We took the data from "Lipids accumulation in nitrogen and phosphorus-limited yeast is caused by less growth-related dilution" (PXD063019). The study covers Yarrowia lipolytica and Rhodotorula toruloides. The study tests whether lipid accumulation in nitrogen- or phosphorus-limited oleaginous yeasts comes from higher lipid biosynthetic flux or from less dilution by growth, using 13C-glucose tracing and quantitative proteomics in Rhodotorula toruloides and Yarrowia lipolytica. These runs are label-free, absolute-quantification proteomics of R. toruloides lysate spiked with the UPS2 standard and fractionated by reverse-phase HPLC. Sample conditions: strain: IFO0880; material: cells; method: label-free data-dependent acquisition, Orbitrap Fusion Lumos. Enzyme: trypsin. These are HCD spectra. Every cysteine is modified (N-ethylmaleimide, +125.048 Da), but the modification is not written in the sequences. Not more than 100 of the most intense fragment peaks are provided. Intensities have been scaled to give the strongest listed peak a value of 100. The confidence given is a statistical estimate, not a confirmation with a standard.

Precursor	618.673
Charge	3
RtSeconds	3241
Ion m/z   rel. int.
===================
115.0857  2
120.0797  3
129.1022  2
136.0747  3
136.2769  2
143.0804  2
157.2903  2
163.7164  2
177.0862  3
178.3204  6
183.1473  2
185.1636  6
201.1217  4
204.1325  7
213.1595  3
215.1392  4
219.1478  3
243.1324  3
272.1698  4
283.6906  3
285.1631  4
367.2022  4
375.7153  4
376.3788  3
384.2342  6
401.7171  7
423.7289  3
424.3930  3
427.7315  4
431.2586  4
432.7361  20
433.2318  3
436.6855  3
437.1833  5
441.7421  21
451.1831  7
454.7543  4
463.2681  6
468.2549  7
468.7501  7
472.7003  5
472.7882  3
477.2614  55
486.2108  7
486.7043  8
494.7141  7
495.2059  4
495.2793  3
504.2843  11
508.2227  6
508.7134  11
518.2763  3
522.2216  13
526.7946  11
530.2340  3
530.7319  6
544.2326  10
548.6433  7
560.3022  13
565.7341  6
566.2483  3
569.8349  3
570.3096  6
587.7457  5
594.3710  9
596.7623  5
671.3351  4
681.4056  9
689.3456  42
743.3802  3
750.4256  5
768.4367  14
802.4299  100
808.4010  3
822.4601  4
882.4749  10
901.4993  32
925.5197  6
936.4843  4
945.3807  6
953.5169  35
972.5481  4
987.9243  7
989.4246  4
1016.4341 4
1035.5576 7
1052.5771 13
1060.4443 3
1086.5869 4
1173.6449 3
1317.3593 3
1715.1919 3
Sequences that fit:
1. QRVPLSSNAVIEENLGK (firm)
Molecular formula: C79H136N24O27
Calculated monoisotopic mass: 1853.0007 Da
Bond coverage: 12 of 16
Neutral mass: 1852.997 Da
Order taken from the database: Q1-R2, P4-L5, N14-L15, G16-K17
Fragment ions:
204.1325	y2
431.2586	y4
560.3022	y5
689.3456	y6
802.4299	y7
401.7171	y7++
901.4993	y8
972.5481	y9
1086.5869	y10
285.1631	b2
384.2342	b3
594.3710	b5
681.4056	b6
768.4367	b7
882.4749	b8
441.7421	b8++
953.5169	b9
477.2614	b9++
1052.5771	b10
526.7946	b10++
129.1022	y1-H2O
671.3351	y6-H2O
367.2022	b3-NH3
750.4256	b7-H2O
375.7153	b7-H2O++
432.7361	b8-H2O++
433.2318	b8-NH3++
936.4843	b9-NH3
468.2549	b9-H2O++
468.7501	b9-NH3++
1035.5576	b10-NH3
518.2763	b10-NH3++
925.5197	a9
185.1636	int. VI-CO
201.1217	int. LS
213.1595	int. VI
215.1392	int. IE-CO
243.1324	int. IE